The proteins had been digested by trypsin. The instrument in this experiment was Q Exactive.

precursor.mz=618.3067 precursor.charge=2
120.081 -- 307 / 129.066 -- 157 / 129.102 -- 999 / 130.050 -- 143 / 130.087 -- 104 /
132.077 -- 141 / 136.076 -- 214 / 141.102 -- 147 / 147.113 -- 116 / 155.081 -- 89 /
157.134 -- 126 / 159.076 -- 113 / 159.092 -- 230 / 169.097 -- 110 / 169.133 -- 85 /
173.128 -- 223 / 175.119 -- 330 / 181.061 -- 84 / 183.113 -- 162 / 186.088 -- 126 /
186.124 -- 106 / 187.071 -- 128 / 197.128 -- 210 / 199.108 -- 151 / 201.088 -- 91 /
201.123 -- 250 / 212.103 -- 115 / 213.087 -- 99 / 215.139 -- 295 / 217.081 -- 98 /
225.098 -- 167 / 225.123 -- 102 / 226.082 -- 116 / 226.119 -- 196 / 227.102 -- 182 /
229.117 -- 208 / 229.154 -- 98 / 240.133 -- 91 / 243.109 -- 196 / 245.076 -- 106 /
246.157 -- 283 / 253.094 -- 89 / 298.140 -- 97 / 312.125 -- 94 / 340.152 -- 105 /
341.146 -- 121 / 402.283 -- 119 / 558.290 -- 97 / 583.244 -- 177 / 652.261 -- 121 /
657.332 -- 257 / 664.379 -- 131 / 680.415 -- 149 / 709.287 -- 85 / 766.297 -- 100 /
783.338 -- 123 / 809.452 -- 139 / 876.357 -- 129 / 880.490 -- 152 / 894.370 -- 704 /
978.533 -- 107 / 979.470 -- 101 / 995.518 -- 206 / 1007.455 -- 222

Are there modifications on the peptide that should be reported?
Negative.

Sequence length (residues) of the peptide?
12 amino acid residues.

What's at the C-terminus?
P, proline.

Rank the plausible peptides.
SHSPDQGGQIIP 99%

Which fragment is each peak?
225.098 is b2+, 229.154 is y2+, 312.125 is b3+, 652.261 is b6+, 709.287 is b7+, 766.297 is b8+, 876.357 is b9-H2O+, 894.370 is b9+, 1007.455 is b10+

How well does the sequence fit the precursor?
The m/z calculates to 618.3044, so the error is +3.7 ppm.

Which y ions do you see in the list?
y2.

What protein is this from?
NAD(P)-binding protein (AA0117_g5520, A0A177DH43, Alternaria alternata), residues 63 to 74.

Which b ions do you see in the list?
b2, b3, b6, b7, b8, b9 and b10.